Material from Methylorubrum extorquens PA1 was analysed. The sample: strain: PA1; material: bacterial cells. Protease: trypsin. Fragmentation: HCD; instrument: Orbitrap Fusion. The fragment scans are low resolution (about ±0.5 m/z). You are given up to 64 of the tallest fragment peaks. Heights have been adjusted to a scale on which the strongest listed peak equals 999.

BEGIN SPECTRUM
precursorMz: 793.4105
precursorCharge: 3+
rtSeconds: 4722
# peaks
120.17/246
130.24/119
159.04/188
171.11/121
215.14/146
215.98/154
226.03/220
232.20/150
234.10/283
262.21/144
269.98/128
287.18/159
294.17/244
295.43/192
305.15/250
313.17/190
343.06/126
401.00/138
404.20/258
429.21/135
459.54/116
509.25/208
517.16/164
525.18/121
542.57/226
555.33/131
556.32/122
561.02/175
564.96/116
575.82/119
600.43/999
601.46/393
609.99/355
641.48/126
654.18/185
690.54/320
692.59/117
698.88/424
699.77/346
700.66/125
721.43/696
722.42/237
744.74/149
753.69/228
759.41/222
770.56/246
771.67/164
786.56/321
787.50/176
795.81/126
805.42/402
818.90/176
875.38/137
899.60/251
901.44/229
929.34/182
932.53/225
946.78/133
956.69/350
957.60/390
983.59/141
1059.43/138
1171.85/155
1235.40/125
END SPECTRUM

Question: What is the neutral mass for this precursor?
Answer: From (m/z − 1.00728) × 3 we get 2377.210 Da.

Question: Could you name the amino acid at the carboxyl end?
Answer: K, that is, lysine.

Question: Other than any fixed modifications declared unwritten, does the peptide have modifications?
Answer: None to report.

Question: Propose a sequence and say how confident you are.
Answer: FNPPVSQPDPQSQGLWPVVASK
Assignment confidence: confident
Other contenders: -

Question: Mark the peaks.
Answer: 120.17 -> F immonium; 159.04 -> W immonium; 234.10 -> y2; 262.21 -> b2; 287.18 -> y3-18; 305.15 -> y3; 404.20 -> y4; 555.33 -> b5; 600.43 -> y6; 601.46 -> y6 13C; 698.88 -> y13^2; 770.56 -> b7; 786.56 -> y7; 787.50 -> y7 13C; 899.60 -> y8; 956.69 -> y9; 1059.43 -> y20^2; 1171.85 -> y11

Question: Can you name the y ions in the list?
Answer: y2, y3, y4, y6, y7, y8, y9, y11, y13 and y20.

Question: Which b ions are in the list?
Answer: b2, b5 and b7.

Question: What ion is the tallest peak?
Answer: The ion at m/z 600.43 is y6, corresponding to the last 6 residues (PVVASK), charge 1+.

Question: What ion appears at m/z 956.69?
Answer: That's y9 at m/z 956.69, in other words the last 9 residues (GLWPVVASK), charge 1+.